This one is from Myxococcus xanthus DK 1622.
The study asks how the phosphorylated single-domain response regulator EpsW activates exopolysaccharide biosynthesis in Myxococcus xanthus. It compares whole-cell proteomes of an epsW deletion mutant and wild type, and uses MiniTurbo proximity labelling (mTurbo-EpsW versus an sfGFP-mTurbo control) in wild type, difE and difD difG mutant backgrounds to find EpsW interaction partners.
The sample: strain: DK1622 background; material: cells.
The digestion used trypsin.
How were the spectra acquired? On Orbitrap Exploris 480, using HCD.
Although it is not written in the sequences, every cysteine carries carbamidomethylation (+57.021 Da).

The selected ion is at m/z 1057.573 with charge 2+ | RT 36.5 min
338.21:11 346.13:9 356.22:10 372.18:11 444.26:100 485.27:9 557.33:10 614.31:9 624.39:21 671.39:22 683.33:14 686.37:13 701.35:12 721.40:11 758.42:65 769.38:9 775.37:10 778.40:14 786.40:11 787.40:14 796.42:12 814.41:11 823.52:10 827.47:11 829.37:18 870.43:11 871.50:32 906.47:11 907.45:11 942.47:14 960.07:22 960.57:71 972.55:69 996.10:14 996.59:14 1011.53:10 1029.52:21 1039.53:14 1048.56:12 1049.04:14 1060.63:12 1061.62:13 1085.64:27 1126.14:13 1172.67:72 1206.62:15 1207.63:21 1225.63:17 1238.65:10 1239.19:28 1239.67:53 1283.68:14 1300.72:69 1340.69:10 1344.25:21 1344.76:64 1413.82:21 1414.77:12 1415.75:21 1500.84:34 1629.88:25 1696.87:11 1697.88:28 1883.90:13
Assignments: 444.26 [y4] | 557.33 [y5 +L] | 671.39 [y6 +N] | 758.42 [y7 +S] | 871.50 [y8 +L] | 972.55 [y9 +T] | 1085.64 [y10 +L] | 1172.67 [y11 +S] | 1300.72 [y12 +Q] | 1413.82 [y13 +L] | 1500.84 [y14 +S] | 1629.88 [y15 +E] | 356.22 [b3 +ELL] | 485.27 [b4 +E] | 614.31 [b5 +E] | 814.41 [b7 +SL] | 942.47 [b8 +Q] | 1029.52 [b9 +S] | 1283.68 [y12-NH3] | 338.21 [b3-H2O] | 683.33 [b6-H2O] | 796.42 [b7-H2O] | 1225.63 [b11-H2O] | 1048.56 [precursor-H2O++] | 346.13 [EES internal] | 372.18 [LEE internal]
Match: ELLEESLQSLTLSNLPATR (high)
Modified residues: none; Matched intensity: 51%; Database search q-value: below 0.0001; Source protein: 3-dehydroquinate dehydratase (MXAN_1400, Q1DCG6); Position in protein: 273-291; Protein's organism: Myxococcus xanthus; Precursor neutral mass: 2113.131 Da